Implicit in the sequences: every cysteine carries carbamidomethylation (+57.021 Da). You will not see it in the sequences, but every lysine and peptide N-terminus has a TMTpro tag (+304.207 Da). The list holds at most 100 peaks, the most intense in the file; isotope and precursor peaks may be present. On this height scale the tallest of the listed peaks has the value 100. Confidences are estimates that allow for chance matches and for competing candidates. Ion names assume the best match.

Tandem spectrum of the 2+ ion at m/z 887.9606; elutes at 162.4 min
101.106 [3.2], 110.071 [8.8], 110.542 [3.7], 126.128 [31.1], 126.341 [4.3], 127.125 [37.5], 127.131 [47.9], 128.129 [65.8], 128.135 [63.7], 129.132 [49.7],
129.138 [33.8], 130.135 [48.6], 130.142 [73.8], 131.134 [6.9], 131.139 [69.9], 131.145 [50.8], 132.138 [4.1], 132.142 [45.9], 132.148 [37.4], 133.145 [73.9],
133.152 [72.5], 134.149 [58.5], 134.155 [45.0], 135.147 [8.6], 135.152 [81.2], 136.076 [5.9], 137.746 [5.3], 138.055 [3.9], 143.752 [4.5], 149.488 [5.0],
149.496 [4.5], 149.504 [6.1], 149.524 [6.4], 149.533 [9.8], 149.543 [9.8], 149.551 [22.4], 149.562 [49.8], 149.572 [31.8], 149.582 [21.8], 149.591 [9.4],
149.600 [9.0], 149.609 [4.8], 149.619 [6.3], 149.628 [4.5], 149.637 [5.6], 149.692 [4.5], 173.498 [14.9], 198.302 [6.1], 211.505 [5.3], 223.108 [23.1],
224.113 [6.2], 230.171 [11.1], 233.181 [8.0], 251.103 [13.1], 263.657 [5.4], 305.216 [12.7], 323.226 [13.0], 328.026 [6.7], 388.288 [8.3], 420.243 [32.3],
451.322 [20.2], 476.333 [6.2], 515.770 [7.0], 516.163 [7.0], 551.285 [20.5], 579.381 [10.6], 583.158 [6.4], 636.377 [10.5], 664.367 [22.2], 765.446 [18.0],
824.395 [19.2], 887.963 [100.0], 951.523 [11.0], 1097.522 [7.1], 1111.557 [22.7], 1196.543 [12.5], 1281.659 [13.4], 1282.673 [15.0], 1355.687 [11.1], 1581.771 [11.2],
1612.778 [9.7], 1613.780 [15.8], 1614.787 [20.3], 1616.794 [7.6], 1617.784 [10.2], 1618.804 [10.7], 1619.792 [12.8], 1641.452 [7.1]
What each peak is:
y1: 451.322
y2: 579.381
y4: 765.446
y5: 951.523
y6: 1111.557
y8: 1355.687
b1: 420.243
b2: 551.285
b3: 664.367
b4: 824.395
b7: 1196.543
a3: 636.377
prec 2+: 887.963
tag ion: 305.216
reporter ion: 126.128
reporter ion: 127.125
reporter ion: 127.131
reporter ion: 128.129
reporter ion: 128.135
reporter ion: 129.132
reporter ion: 129.138
reporter ion: 130.135
reporter ion: 130.142
reporter ion: 131.134
reporter ion: 131.139
reporter ion: 131.145
reporter ion: 132.138
reporter ion: 132.142
reporter ion: 132.148
reporter ion: 133.145
reporter ion: 133.152
reporter ion: 134.149
reporter ion: 134.155
reporter ion: 135.147
reporter ion: 135.152
Sequence: DMICWGEQK (99%)
Modified residues: only the fixed ones; Elemental formula: C65[13C]14H125N15[15N]4O22S2; Calculated mass: 1773.9039 Da; Intensity explained: 71%; Cleavages seen: 7 of 8; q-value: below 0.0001; Protein match: Phosphomevalonate kinase (Pmvk, Q9D1G2); Measured neutral mass: 1773.907 Da; Order taken from the database: G6-E7

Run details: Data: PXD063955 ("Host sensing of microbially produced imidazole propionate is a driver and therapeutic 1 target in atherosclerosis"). The sample is from Mus musculus. The digest was prepared with trypsin. Fragmentation: HCD; instrument: Orbitrap Fusion.